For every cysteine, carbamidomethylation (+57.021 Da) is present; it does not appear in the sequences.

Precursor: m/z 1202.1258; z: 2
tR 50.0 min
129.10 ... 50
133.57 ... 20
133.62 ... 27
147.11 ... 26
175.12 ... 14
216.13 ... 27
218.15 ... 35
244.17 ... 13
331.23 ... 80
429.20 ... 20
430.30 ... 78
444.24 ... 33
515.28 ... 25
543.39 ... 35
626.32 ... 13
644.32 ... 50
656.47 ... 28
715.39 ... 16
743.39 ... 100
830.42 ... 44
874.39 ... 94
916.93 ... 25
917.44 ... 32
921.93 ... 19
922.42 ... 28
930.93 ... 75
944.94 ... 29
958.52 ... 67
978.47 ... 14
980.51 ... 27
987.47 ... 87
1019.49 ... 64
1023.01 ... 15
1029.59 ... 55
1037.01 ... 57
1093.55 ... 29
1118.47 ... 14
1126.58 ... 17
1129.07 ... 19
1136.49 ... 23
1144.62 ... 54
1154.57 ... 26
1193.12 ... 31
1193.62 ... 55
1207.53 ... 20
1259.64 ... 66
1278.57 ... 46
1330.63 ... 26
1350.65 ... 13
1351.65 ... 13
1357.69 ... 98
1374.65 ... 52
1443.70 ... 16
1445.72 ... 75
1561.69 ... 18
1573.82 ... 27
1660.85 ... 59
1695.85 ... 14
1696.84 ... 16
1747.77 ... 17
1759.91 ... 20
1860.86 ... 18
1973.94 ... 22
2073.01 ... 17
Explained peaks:
m/z 147.11: y(1) +K
m/z 218.15: y(2) +A
m/z 331.23: y(3) +L
m/z 430.30: y(4) +V
m/z 543.39: y(5) +I
m/z 656.47: y(6) +I
m/z 1029.59: y(10)
m/z 1445.72: y(13) +WDD
m/z 1573.82: y(14) +K
m/z 1660.85: y(15) +S
m/z 1759.91: y(16) +V
m/z 980.51: y(18)(2+) +AE
m/z 216.13: b(2) +SK
m/z 444.24: b(4) +LD
m/z 515.28: b(5) +A
m/z 644.32: b(6) +E
m/z 743.39: b(7) +V
m/z 830.42: b(8) +S
m/z 958.52: b(9) +K
m/z 1374.65: b(12) +WDD
m/z 1747.77: b(16)
m/z 874.39: b(16)(2+)
m/z 1860.86: b(17) +I
m/z 930.93: b(17)(2+)
m/z 1973.94: b(18) +I
m/z 987.47: b(18)(2+)
m/z 2073.01: b(19) +V
m/z 1037.01: b(19)(2+)
m/z 1093.55: b(20)(2+) +L
m/z 1129.07: b(21)(2+) +A
m/z 129.10: y(1)-18
m/z 626.32: b(6)-18
m/z 1126.58: b(10)-18
m/z 921.93: b(17)-18(2+)
m/z 922.42: b(17)-17(2+)
m/z 978.47: b(18)-18(2+)
m/z 715.39: a(7)
m/z 1193.12: precursor-18(2+)
m/z 1193.62: precursor-17(2+)
m/z 429.20: internal LDAE
Match: SKLDAEVSKWDDSGNDIIVLAK (near certain)
Chemical formula: C105H171N27O37; Calculated mass: 2402.2329 Da; Error: +1.7 ppm; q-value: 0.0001; Taxon: Homo sapiens; Observed mass: 2402.237 Da

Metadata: Species sampled: Homo sapiens. Sample conditions: material: right atrium biopsy; clinical group: mitral valve regurgitation; fraction: 10. enzyme=trypsin. Acquired on Q Exactive with HCD.